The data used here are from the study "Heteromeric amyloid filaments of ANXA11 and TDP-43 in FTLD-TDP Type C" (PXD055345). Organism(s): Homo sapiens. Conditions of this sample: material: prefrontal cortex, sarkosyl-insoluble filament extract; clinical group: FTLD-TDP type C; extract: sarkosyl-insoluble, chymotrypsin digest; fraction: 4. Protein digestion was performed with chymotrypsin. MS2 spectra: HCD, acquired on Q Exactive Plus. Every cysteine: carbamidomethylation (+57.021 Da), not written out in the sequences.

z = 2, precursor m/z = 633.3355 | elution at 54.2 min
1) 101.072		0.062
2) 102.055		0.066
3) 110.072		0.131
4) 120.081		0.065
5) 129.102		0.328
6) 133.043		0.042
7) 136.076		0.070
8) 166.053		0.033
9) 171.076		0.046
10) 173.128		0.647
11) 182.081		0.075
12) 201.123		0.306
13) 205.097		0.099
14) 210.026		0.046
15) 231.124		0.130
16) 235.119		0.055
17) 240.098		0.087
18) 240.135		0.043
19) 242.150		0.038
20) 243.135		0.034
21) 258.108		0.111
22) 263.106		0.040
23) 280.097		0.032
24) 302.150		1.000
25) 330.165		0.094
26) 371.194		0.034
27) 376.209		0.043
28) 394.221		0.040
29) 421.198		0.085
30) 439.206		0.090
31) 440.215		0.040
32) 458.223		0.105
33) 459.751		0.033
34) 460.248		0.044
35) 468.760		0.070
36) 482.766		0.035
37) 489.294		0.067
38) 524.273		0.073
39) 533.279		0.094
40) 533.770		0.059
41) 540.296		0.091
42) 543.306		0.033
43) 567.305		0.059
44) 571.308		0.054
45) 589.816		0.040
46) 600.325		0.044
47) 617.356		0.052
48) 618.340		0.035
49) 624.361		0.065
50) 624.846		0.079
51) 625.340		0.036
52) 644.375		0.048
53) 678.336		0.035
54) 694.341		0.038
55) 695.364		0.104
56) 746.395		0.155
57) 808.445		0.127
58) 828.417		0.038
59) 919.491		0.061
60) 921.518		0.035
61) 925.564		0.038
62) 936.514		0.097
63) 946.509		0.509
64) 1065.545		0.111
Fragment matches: 205.097 = y1 +W, 302.150 = y2 +P, 439.206 = y3 +H, 567.305 = y4 +K, 695.364 = y5 +Q, 808.445 = y6 +I, 936.514 = y7 +Q, 468.760 = y7^2, 1065.545 = y8 +E, 533.279 = y8^2, 589.816 = y9^2 +L, 201.123 = b2 +SL, 330.165 = b3 +E, 458.223 = b4 +Q, 571.308 = b5 +I, 482.766 = b8^2 +QKH, 421.198 = y3-H2O, 678.336 = y5-NH3, 919.491 = y7-NH3, 460.248 = y7-NH3^2, 524.273 = y8-H2O^2, 440.215 = b4-H2O, 946.509 = b8-H2O, 173.128 = a2, 235.119 = internal-HP, 240.098 = internal-EQ-H2O, 242.150 = internal-QI, 243.135 = internal-LE, 258.108 = internal-EQ, 371.194 = internal-LEQ, 394.221 = internal-QKH, 101.072 = imm. Q, 102.055 = imm. E, 110.072 = imm. H
Peptide: SLEQIQKHPW - secure
Modifications: none
Calculated monoisotopic mass: 1264.6564 Da
Precursor error: +0.0 ppm
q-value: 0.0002
Protein's organism: Homo sapiens
Residues whose order the peaks leave open: none